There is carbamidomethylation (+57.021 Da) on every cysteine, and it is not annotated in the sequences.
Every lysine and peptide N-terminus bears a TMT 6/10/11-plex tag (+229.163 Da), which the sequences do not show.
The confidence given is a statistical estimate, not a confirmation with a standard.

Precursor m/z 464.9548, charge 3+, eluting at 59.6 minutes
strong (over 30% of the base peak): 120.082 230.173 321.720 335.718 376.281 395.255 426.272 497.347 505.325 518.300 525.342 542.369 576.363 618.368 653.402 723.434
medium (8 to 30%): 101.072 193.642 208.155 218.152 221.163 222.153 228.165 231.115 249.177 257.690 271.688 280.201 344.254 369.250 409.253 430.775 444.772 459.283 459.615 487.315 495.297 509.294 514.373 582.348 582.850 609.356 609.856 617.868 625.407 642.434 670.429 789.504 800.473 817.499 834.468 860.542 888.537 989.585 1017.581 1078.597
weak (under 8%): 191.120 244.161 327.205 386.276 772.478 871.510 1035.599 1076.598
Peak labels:
  101.072 imm Q
  120.082 imm F
  193.642 b(1)^2+
  222.153 b(2)^2+
  230.173 intact tag
  244.161 y(2)-H2O^2+
  271.688 b(3)^2+
  327.205 b(4)-NH3^2+
  335.718 b(4)^2+
  376.281 y(1)
  386.276 b(1)
  409.253 b(5)^2+
  426.272 b(2)-NH3
  444.772 b(6)^2+
  459.283 parent-NH3^3+
  459.615 parent-NH3^3+ isotope
  487.315 y(2)-H2O
  505.325 y(2)
  509.294 b(7)^2+
  514.373 a(3)
  525.342 b(3)-NH3
  542.369 b(3)
  576.363 y(3)
  642.434 a(4)
  653.402 b(4)-NH3
  670.429 b(4)
  723.434 y(4)
  789.504 a(5)
  800.473 b(5)-NH3
  817.499 b(5)
  834.468 y(5)-NH3
  860.542 a(6)
  871.510 b(6)-NH3
  888.537 b(6)
  989.585 a(7)
  1017.581 b(7)
Sequence: RGVQFAEK - 99%
PTMs: only the fixed ones
Calculated mass: 1391.8291 Da
Mass error: +9.7 ppm
Bonds covered: 7 of 7
Protein: Methyl-accepting chemotaxis sensory transducer (Dhaf_4362, B8FVG5)
Neutral mass: 1391.843 Da
Residues the ladder does not order: none

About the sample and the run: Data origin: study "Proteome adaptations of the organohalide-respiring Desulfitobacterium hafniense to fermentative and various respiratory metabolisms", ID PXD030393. Source species: Desulfitobacterium hafniense DCB-2. Experimental condition: strain: DCB-2; material: cells; extract: OFF-Gel peptide fraction; fraction: 12. Proteins were digested with trypsin. Mass spectrometer: Orbitrap Fusion Lumos. Fragmentation method: HCD.